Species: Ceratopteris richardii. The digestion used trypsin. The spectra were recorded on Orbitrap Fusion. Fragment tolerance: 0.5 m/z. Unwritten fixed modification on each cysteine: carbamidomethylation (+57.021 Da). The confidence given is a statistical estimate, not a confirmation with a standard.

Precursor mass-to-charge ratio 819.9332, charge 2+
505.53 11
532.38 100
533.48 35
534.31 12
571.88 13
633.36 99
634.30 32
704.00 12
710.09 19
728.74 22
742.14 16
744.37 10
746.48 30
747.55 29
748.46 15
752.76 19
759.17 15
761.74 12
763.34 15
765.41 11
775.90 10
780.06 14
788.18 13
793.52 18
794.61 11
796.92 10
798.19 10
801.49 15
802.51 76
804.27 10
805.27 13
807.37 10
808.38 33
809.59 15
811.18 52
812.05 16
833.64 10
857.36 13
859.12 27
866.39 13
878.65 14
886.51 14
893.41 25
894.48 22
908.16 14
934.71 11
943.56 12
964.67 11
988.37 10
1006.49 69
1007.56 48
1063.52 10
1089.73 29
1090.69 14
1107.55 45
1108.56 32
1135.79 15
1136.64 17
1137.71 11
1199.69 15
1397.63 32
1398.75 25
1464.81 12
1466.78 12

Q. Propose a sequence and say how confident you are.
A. LQDFEM[Oxidation]ILTPLFR
Est. probability: 0.99
Other candidates: none close

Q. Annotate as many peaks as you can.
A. 532.38 is y4; 633.36 is y5; 1006.49 is y8 or b8; 811.18 is parent-H2O 2+; 1107.55 is b9; 533.48 is y4 iso1; 1108.56 is b9 iso1; 634.30 is y5 iso1; 1397.63 is y11; 746.48 is y6; 1398.75 is y11 iso1; 893.41 is b7; 763.34 is b6-NH3 or y12 2+; 1464.81 is b12

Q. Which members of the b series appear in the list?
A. b7, b9 and b12.

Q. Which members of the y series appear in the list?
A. y4, y5, y6 and y11.

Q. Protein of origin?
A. assimilatory sulfite reductase (ferredoxin) (KP509_16G077400, A0A8T2T4Q0), residues 579 to 591.